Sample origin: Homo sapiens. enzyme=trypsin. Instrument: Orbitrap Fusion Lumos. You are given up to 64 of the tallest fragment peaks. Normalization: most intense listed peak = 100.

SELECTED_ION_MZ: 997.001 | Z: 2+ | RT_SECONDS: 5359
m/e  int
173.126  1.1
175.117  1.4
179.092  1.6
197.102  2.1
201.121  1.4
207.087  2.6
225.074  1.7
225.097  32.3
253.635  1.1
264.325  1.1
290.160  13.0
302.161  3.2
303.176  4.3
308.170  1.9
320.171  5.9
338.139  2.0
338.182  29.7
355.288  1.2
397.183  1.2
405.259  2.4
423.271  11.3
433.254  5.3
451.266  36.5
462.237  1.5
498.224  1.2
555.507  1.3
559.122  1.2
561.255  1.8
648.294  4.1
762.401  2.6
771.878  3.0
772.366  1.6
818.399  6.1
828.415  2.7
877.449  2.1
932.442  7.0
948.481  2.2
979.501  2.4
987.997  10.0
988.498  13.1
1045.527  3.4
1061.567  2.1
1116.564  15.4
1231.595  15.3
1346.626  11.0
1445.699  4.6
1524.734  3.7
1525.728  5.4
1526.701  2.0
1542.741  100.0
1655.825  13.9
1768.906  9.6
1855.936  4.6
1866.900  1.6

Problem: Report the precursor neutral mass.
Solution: 1991.987 Da; that is (m/z − 1.00728) times 2.

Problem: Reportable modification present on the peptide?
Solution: Negative.

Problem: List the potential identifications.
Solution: HSLLPVDDAINGLSEEQR
Certainty: very strong, 99%
Next best: none found

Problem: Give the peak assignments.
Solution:
y1	175.117
a2	197.102
int(SL)	201.121
b2-H2O	207.087
b2	225.097
y2	303.176
b3-H2O	320.171
b3	338.182
a4	423.271
b4-H2O	433.254
b4	451.266
y4	561.255
y5	648.294
b7	762.401
y14²⁺	771.878
y7	818.399
y15²⁺	828.415
b8	877.449
y8	932.442
b9	948.481
p-H2O²⁺	987.997
p-NH3²⁺	988.498
y9	1045.527
b10	1061.567
y10	1116.564
y11	1231.595
y12	1346.626
y13	1445.699
y14-H2O	1524.734
y14-NH3	1525.728
y14	1542.741
y15	1655.825
y16	1768.906
y17	1855.936

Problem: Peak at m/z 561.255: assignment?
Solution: The peak at m/z 561.255 comes from y4, that is, the last 4 residues (EEQR), charge 1+.